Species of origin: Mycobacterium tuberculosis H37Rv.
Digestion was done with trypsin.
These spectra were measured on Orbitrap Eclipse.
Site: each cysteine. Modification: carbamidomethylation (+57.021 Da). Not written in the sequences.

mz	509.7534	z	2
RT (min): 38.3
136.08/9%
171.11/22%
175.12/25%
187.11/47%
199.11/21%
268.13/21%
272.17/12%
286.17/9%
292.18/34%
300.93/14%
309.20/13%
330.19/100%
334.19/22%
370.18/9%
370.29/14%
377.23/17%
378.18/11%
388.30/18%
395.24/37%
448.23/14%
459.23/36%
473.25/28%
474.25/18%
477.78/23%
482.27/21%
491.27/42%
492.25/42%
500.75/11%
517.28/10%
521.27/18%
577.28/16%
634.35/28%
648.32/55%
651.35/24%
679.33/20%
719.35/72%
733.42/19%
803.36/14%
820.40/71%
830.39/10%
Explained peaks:
a2: 171.11
y1: 175.12
b2: 199.11
y8^2+: 459.23
parent-H2O^2+: 500.75
y4: 577.28
y5: 648.32
y6: 719.35
y7-NH3: 803.36
y7: 820.40
Best hit: TPTAAECLR (near certain)
Modifications: only the fixed ones
Elemental formula: C41H71N13O15S
Share of listed intensity explained: 33%
Bonds covered: 6 of 8
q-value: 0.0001
From protein: Glycosyltransferase involved in cell wall biogenesis (Rv0540, O06406)
Measured neutral mass: 1017.492 Da
Residues the ladder does not order: E6-L8